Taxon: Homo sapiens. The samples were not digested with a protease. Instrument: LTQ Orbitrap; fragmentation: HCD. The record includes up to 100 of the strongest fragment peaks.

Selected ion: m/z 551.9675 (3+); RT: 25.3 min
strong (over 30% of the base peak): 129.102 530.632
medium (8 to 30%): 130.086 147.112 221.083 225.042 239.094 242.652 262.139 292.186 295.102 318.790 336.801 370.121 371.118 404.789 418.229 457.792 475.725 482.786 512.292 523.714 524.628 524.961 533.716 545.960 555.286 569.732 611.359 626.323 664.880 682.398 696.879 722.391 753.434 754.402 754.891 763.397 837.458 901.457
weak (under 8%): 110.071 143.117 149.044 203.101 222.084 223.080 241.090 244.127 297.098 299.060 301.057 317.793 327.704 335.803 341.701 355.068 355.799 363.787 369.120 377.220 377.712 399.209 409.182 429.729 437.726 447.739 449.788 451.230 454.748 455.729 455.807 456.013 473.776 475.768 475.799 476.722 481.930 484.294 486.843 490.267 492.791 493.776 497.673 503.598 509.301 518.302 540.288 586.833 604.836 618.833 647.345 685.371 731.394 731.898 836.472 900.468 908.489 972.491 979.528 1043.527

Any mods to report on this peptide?
Yes, report oxidation on M9.

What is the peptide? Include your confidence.
GARNIVAAM[Oxidation]KAHGVDK
P(correct): 99%
Other contenders: none found

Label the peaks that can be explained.
imm(H) (110.071); y1-H2O (129.102); y1-NH3 (130.086); y1 (147.112); y2-H2O (244.127); y2 (262.139); b7++ (341.701); b8++ (377.220); y7++ (377.712); b4 (399.209); int(HGVD) (409.182); y4 (418.229); y8++ (451.230); a5 (484.294); b5 (512.292); parent-CH4SO+++ (530.632); parent-H2O+++ (545.960); y5 (555.286); b6 (611.359); b12++ (618.833); y6 (626.323); b13++ (647.345); b7 (682.398); y13++ (685.371); b14++ (696.879); b8 (753.434); b9-CH4SO (836.472); y8-CH4SO (837.458); b9 (900.468); y8 (901.457); y9-CH4SO (908.489); y9 (972.491); y10-CH4SO (979.528); y10 (1043.527)